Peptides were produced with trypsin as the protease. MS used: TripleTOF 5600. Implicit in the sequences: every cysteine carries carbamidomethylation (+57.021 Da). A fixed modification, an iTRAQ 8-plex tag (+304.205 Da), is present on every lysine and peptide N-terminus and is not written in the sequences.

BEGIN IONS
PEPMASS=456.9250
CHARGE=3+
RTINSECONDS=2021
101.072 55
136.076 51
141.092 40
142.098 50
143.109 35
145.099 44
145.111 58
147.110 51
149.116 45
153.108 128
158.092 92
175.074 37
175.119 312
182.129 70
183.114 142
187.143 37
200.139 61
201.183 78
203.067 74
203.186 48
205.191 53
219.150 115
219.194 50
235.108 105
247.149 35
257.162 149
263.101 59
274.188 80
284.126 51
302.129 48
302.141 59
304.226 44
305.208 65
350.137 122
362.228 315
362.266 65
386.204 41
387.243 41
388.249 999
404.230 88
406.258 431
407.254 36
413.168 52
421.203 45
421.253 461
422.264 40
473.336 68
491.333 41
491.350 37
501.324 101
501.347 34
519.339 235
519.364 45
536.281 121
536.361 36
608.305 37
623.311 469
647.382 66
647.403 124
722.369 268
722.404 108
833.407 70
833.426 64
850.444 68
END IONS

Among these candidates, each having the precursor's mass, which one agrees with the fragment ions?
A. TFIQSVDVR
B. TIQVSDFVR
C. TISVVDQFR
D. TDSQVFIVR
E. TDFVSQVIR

B; TIQVSDFVR.

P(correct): 0.99
Fragment annotation:
101.072: imm Q
158.092: y1-NH3
175.119: y1
203.067: int SD
235.108: int DF-CO
257.162: y2-NH3
263.101: int DF
274.188: y2
305.208: whole tag
404.230: y3-NH3
406.258: b1
421.253: y3
491.350: a2
501.324: b2-H2O
519.339: b2
536.281: y4
623.311: y5
647.403: b3
722.369: y6
833.407: y7-NH3
850.444: y7